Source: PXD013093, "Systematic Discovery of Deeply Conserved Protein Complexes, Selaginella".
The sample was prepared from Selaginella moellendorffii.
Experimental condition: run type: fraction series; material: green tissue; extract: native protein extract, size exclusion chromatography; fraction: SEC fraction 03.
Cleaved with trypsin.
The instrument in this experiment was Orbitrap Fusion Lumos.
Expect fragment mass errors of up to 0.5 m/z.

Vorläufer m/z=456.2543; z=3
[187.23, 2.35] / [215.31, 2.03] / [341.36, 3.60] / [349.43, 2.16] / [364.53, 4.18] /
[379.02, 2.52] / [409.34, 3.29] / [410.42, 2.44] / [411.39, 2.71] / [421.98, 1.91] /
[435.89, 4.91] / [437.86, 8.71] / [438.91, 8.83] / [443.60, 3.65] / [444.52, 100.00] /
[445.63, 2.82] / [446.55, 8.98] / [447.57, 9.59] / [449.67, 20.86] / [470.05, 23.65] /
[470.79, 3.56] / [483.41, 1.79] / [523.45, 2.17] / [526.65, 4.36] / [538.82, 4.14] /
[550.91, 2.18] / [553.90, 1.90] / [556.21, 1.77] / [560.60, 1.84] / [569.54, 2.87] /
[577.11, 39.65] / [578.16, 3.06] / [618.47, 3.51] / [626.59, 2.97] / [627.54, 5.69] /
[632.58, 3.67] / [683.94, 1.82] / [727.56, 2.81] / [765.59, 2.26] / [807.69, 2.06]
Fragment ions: 187.23 a2; 409.34 y3; 470.05 y8²⁺; 577.11 y10²⁺; 627.54 y11²⁺
Sequences that fit:
- ITTLPPSFTPHR (strong)
Theoretical neutral mass: 1365.7405 Da
Mass error: +0.4 ppm
Explained intensity: 24%
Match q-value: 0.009
From protein: 2-oxoglutarate dehydrogenase, mitochondrial (SELMODRAFT_93779, D8RHR0)
Location: 558-569